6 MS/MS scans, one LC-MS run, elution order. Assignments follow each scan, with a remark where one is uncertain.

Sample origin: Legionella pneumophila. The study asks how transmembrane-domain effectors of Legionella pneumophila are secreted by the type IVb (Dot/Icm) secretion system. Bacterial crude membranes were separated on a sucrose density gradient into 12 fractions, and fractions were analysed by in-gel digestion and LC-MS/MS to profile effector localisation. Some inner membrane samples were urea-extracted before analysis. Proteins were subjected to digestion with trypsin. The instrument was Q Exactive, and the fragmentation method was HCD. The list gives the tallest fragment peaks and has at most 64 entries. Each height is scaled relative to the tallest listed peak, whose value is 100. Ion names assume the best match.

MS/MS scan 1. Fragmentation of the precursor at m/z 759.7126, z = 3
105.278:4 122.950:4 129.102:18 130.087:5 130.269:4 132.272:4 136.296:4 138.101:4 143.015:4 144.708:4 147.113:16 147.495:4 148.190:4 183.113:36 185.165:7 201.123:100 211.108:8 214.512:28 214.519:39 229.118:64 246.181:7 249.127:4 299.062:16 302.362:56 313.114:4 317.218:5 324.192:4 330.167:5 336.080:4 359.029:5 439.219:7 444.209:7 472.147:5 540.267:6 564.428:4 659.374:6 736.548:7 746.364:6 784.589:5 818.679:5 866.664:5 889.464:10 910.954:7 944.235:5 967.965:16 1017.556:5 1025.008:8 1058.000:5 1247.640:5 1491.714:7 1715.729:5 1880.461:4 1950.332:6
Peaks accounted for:
  129.102 y1-H2O+
  130.087 y1-NH3+
  147.113 y1+
  201.123 a2+
  211.108 b2-H2O+
  229.118 b2+
  246.181 y2+
  317.218 y3+
  324.192 b3-H2O+
  330.167 int. IDT
  439.219 b4-H2O+
  444.209 int. IDTN
  540.267 b5-H2O+
  746.364 y13++
  967.965 y17++
  1491.714 y13+
Peptide call: EVIDTNIEETEKTEQAEAVK isolated at M+1 (90%)
Cleavages seen: 6 of 19
Protein's organism: Legionella pneumophila

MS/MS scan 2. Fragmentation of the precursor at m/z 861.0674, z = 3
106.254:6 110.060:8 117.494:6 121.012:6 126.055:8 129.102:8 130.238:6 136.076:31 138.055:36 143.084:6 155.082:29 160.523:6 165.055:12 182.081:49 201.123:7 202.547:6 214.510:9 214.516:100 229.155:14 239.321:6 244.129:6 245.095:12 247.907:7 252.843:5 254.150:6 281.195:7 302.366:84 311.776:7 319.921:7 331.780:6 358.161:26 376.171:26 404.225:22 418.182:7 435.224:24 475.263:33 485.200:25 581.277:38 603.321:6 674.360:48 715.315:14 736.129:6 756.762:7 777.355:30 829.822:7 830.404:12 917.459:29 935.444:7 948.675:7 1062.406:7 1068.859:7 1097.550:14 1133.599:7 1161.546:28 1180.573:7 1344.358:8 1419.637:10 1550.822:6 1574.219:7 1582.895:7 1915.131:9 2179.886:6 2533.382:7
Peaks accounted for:
  404.225 y4+
  475.263 y5+
  485.200 int. PASND
  581.277 y11++
  603.321 y6+
  674.360 y7+
  830.404 b7-H2O+
  917.459 y9+
  935.444 b8+
  1097.550 y11-CH4SO+
  1161.546 y11+
  1419.637 b13+
Peptide call: ESNKLEFSPASNDPM[+15.9949]GWAQAGTAR isolated at M+1 (45%) or ESNKIEFSPASNDPM[+15.9949]GWAQAGTAR isolated at M+1 (45%)

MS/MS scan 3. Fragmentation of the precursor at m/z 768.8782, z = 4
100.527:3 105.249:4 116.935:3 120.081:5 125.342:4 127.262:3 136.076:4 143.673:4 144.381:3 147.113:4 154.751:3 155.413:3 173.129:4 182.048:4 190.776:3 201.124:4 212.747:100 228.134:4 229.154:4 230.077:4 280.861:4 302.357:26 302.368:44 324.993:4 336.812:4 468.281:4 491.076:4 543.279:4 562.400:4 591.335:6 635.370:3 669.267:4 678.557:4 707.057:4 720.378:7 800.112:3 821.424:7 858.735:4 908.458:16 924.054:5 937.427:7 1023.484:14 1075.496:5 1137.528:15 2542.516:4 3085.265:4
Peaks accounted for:
  136.076 Imm-Y
  147.113 y1+
  173.129 a2+
  201.124 b2+
  543.279 b5+
  591.335 y5+
  720.378 y6+
  821.424 y7+
  908.458 y8+
  1023.484 y9+
  1137.528 y10+
Peptide call: LSINDVHYINAHGTGTQLNDSTETETIK isolated at M+1 (65%) or LSINDVHYIN[+0.9840]AHGTGTQLNDSTETETIK (20%) or something else (15%)

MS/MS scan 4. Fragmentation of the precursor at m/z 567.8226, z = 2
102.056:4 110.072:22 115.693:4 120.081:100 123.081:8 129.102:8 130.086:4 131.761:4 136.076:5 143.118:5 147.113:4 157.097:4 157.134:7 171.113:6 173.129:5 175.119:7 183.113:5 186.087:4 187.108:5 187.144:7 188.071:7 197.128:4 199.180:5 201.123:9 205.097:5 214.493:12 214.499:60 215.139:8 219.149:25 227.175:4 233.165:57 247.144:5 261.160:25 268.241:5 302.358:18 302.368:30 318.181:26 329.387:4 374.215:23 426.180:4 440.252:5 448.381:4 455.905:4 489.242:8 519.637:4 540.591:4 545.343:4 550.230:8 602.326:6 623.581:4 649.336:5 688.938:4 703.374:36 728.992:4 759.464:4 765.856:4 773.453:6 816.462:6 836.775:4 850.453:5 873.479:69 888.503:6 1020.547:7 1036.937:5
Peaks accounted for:
  120.081 Imm-F
  143.118 int. GL-CO
  171.113 int. GL
  175.119 y1+
  187.144 int. LT-CO
  197.128 int. LT-H2O
  205.097 int. FG
  215.139 int. LT
  233.165 a2+
  261.160 b2+
  318.181 b3+
  374.215 y3+
  489.242 y4+
  602.326 y5+
  703.374 y6+
  816.462 y7+
  873.479 y8+
  1020.547 y9+
Peptide call: LFGLTIDAQR isolated at M+1 (99%)
Cleavages seen: 8 of 9
Protein's organism: Legionella pneumophila

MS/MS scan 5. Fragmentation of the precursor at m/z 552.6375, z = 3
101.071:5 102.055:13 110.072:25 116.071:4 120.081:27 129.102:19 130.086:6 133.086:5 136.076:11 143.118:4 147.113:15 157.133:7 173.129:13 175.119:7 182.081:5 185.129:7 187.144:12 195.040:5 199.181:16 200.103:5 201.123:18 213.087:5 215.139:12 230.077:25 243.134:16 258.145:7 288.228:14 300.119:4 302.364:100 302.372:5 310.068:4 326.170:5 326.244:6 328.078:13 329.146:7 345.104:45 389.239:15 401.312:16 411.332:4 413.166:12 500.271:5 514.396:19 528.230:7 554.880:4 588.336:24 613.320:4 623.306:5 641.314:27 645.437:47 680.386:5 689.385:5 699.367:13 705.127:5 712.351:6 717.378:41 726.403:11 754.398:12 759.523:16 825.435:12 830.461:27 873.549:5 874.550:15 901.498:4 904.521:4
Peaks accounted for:
  101.071 Imm-Q
  102.055 Imm-E
  129.102 y1-H2O+
  130.086 y1-NH3+
  147.113 y1+
  258.145 y2-H2O+
  300.119 int. PDS
  326.170 b3+
  329.146 int. EAQ
  389.239 y3+
  500.271 y4-NH3+
  528.230 int. PDSVE
  588.336 y5+
  613.320 a6+
  623.306 b6-H2O+
  641.314 b6+
  699.367 y6-H2O+
  717.378 y6+
  726.403 a7+
  754.398 b7+
  825.435 b8+
  830.461 y7+
  901.498 y8+
Peptide call: LPDSVELAIEAQLEK isolated at M+1 (99%)
Cleavages seen: 8 of 14
Protein's organism: Legionella pneumophila

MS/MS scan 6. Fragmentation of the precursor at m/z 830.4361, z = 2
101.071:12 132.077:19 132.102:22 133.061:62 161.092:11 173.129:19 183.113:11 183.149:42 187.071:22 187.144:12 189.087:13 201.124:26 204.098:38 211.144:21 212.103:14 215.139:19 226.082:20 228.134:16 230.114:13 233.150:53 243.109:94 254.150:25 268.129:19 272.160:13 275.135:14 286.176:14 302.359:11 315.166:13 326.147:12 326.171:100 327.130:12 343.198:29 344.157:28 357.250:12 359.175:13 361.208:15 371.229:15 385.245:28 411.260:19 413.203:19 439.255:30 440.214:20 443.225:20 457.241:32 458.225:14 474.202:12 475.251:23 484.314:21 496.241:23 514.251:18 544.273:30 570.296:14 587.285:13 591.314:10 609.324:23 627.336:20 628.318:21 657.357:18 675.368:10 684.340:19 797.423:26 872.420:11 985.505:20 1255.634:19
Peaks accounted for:
  101.071 Imm-Q
  132.102 y1+
  161.092 a2+
  189.087 b2+
  215.139 y2-H2O+
  233.150 y2+
  268.129 b3-H2O+
  315.166 int. NIS
  326.147 int. NQT-H2O
  326.171 int. PID
  343.198 y3-H2O+
  344.157 int. NQT
  359.175 int. IMN
  361.208 y3+
  413.203 int. SPID
  439.255 int. PIDI
  443.225 int. SINQ
  457.241 y4-H2O+
  458.225 y4-NH3+
  474.202 int. DIMN
  475.251 y4+
  496.241 b5-H2O+
  514.251 b5+
  570.296 int. PIDIM
  609.324 b6-H2O+
  627.336 b6+
  657.357 y6-H2O+
  675.368 y6+
  684.340 int. PIDIMN
  872.420 b8+
  985.505 b9+
Peptide call: TSPIDIMNISINQTL (99%)
Cleavages seen: 9 of 14
Protein's organism: Legionella pneumophila